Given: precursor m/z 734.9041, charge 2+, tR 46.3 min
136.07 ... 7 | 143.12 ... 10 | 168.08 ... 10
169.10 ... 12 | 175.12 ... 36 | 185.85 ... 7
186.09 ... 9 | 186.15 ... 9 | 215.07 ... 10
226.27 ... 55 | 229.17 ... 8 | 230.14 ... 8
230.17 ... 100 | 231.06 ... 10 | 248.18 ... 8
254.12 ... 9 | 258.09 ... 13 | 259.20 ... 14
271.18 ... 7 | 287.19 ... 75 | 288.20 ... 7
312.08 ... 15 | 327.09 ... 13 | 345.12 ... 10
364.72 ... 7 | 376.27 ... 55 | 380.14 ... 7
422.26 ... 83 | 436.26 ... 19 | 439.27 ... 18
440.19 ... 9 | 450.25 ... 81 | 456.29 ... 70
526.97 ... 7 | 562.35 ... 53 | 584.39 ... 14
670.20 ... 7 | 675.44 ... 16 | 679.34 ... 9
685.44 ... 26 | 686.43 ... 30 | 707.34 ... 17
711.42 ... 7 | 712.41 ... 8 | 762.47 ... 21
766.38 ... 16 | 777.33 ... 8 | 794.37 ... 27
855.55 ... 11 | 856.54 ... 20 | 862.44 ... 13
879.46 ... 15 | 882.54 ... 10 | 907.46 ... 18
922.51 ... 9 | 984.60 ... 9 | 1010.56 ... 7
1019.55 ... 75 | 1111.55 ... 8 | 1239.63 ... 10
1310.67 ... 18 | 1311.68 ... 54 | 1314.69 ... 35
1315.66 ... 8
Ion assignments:
376.27	y1
562.35	y2
675.44	y3
762.47	y4
1019.55	y6
287.19	b1
450.25	b2
707.34	b4
794.37	b5
907.46	b6
259.20	a1
422.26	a2
679.34	a4
879.46	a6
136.07	immonium Y
230.17	cleaved tag
Top hit: [TMT6plex]-GYPC[Carbamidomethyl]SLWK[TMT6plex] [0.99]
Elemental formula: C63[13C]8H107N13[15N]2O16S
Theoretical neutral mass: 1467.7950 Da
Precursor mass error: -0.9 ppm
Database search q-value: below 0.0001
Species: Homo sapiens
Precursor neutral mass: 1467.794 Da
Order not shown by the fragments: P3-C4

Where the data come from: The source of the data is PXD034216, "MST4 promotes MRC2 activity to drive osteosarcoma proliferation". Taxon: Homo sapiens. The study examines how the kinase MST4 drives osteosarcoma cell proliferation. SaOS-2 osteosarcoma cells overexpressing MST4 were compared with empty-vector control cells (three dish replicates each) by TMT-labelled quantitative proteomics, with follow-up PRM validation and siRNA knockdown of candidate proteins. The proteins underwent trypsin digestion. The spectra come from Orbitrap Fusion, and fragmentation was by HCD.